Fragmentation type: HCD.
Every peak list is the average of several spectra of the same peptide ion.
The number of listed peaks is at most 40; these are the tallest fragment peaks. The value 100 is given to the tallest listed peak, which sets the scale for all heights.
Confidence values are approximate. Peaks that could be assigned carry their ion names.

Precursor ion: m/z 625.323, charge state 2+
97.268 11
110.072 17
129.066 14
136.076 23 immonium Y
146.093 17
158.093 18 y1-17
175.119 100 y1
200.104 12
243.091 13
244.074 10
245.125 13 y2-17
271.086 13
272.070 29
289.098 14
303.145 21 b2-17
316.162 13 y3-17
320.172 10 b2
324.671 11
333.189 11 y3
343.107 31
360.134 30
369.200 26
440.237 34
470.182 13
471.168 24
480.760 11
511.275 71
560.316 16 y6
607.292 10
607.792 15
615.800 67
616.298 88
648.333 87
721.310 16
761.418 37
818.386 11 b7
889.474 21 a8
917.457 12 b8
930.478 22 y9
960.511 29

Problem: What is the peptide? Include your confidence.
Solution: YRNQQGAVASR, 0.99